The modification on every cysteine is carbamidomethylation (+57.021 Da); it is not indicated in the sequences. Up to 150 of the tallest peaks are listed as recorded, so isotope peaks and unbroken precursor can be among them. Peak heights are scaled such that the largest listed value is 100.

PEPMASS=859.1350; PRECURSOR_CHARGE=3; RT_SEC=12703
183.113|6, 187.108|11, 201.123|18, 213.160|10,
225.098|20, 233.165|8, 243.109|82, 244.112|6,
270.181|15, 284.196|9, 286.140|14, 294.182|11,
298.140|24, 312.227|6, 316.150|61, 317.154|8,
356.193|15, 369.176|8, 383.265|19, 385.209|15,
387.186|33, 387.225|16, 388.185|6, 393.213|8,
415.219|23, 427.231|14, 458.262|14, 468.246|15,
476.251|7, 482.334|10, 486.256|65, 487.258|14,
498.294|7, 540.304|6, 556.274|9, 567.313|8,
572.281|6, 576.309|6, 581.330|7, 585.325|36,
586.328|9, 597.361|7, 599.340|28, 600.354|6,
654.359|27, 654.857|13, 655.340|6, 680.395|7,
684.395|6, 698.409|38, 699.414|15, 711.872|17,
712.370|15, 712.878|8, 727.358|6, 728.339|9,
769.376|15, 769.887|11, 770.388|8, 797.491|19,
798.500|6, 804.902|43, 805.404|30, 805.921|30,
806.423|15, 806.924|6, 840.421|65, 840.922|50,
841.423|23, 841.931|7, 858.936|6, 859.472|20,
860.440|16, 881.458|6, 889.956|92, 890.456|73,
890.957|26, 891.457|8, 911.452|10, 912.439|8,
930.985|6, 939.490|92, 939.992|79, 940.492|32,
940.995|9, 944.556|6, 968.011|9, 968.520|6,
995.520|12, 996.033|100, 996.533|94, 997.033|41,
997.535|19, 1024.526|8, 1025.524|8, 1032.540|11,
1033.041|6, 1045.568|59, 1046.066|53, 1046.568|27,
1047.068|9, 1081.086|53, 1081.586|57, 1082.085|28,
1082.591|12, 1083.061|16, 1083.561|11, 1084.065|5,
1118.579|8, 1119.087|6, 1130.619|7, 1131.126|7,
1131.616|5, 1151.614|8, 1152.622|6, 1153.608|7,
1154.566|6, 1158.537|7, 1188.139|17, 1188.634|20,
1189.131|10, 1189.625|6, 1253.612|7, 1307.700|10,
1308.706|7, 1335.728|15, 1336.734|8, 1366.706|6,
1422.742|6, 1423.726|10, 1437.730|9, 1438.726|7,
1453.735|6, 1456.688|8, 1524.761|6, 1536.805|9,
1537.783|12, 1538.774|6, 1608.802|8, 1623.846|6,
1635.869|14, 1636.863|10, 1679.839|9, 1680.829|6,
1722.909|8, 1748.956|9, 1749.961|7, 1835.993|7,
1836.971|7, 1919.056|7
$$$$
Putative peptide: VTDVAVLVVAADDGVRPQTLEAISH (prob. 0.99)
Modified residues: none
Monoisotopic mass: 2574.3653 Da
Matched intensity: 76%
Precursor neutral mass: 2574.383 Da
Residues whose order the peaks leave open: V1-T2, A11-D12, G14-V15, P17-L20, S24-H25
Ions assigned: b2-H2O+ 183.113, b2+ 201.123, int(VL) 213.160, y2-H2O+ 225.098, y2+ 243.109, y2+ 13C 244.112, int(VAV) 270.181, int(AVL) 284.196, int(DVA) 286.140, b3-H2O+ 298.140, int(VLV) 312.227, b3+ 316.150, b3+ 13C 317.154, y3+ 356.193, int(VAVL) 383.265, int(DVAV) 385.209, int(TDVA) 387.186, a4+ 387.225, b4+ 415.219, y4+ 427.231, a5+ 458.262, b5-H2O+ 468.246, b5+ 486.256, b5+ 13C 487.258, y5+ 556.274, b6-H2O+ 567.313, y10++ 576.309, b6+ 585.325, b6+ 13C 586.328, y12++ 654.359, y12++ 13C 654.857, b7-H2O+ 680.395, b7+ 698.409, b7+ 13C 699.414, y13++ 711.872, y13++ 13C 712.370, y13++ 13C2 712.878, y15++ 804.902, y15++ 13C 805.404, y16++ 840.421, y16++ 13C 840.922, y16++ 13C2 841.423, y16++ 13C3 841.931, y17++ 889.956, y17++ 13C 890.456, y17++ 13C2 890.957, y17++ 13C3 891.457, y18++ 939.490, y18++ 13C 939.992, y18++ 13C2 940.492, y18++ 13C3 940.995, y9+ 995.520, y19++ 996.033, y19++ 13C 996.533, y19++ 13C2 997.033, y19++ 13C3 997.535, y20++ 1045.568, y20++ 13C 1046.066, y20++ 13C2 1046.568, y20++ 13C3 1047.068, y21++ 1081.086, y21++ 13C 1081.586, y21++ 13C2 1082.085, y21++ 13C3 1082.591, y22++ 1130.619, y22++ 13C 1131.126, y10+ 1151.614, y10+ 13C 1152.622, y23++ 1188.139, y23++ 13C 1188.634, y23++ 13C2 1189.131, y23++ 13C3 1189.625, y12+ 1307.700, y12+ 13C 1308.706, y13+ 1422.742, y15+ 1608.802, y16+ 1679.839, y16+ 13C 1680.829

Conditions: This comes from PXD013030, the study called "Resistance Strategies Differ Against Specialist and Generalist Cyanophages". Sample details: organism: Synechococcus; treatment: cyanophage infection. Proteolytic enzyme: trypsin. Mass spectrometer: Q Exactive. Fragmentation method: HCD.